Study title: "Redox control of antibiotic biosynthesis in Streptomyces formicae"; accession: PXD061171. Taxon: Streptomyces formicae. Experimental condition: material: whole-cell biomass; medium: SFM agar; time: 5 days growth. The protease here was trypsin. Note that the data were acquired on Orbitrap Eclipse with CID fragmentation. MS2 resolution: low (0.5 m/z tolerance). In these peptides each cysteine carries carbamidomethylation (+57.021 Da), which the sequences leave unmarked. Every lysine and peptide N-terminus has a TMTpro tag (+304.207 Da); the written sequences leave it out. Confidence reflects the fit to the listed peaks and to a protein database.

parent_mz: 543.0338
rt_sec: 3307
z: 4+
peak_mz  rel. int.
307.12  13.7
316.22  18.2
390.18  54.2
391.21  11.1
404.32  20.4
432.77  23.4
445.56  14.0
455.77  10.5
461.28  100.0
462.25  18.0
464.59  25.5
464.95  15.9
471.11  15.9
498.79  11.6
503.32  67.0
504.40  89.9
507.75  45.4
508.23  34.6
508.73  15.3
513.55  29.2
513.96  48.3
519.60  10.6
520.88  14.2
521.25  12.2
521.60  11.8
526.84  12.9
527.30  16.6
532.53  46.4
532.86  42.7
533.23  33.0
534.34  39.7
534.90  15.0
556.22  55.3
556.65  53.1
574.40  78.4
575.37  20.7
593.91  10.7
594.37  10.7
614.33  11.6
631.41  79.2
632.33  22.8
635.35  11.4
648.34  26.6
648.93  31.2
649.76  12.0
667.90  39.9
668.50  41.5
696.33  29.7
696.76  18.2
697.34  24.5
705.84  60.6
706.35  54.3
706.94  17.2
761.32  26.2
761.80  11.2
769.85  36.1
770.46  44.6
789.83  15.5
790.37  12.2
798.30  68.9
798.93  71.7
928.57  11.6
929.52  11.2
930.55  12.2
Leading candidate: VGIGQDGHEHGFQLSQR (prob. 50%) / VGIGQDGHEHGFQISQR (prob. 50%)
Measured neutral mass: 2168.106 Da
Fragment matches (top candidate):
390.18  y3+
503.32  y4+
648.34  y11++
705.84  y12++
798.30  y14++
532.86  y14+++
404.32  b1+
461.28  b2+
574.40  b3+
534.90  b8++
667.90  b10++
696.33  b11++
614.33  y5-NH3+
316.22  y5++ or b4++
513.96  y13+++ or b12+++
631.41  b4+ or y5+
769.85  y13++ or b12++
391.21  y3+ isotope
462.25  b2+ isotope
575.37  b3+ isotope